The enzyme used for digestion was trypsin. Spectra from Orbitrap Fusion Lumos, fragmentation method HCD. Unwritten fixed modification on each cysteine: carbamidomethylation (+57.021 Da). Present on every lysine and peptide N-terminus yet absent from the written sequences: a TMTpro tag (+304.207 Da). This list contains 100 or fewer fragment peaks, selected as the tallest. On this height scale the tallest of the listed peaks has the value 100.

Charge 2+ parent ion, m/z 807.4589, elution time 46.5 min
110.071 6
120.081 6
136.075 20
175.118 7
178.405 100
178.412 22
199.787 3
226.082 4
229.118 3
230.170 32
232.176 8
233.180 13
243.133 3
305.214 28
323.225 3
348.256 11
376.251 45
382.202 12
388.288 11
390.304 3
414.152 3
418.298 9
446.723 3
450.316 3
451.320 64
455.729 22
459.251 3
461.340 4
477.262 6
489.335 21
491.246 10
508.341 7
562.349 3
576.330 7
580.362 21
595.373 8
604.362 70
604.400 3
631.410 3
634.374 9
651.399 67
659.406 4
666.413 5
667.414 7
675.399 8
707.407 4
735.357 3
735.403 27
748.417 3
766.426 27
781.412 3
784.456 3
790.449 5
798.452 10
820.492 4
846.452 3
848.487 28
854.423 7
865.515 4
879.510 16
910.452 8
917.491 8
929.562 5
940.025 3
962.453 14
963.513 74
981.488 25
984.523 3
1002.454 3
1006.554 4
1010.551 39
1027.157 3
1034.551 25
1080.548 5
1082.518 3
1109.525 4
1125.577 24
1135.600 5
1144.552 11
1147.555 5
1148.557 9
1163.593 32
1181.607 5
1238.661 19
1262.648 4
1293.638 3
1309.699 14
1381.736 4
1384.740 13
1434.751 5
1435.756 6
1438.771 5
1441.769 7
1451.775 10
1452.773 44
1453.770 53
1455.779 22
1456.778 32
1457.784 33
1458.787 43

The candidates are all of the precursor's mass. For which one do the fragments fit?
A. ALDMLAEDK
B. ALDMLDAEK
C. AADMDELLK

B
Series b and y, matched ions: 12 for A, 16 for B and 4 for C.

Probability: 0.99
Fragment annotation: 229.12 -> internal-LD; 305.21 -> whole tag; 348.26 -> a1; 376.25 -> b1; 451.32 -> y1; 461.34 -> a2; 489.34 -> b2; 562.35 -> y2-H2O; 580.36 -> y2; 604.36 -> b3; 634.37 -> y3-NH3; 651.40 -> y3; 707.41 -> a4; 735.40 -> b4; 748.42 -> y4-H2O; 766.43 -> y4; 798.45 -> parent-H2O²⁺; 820.49 -> a5; 848.49 -> b5; 879.51 -> y5; 963.51 -> b6; 1006.55 -> a7; 1010.55 -> y6; 1034.55 -> b7; 1125.58 -> y7; 1135.60 -> a8; 1163.59 -> b8; 1238.66 -> y8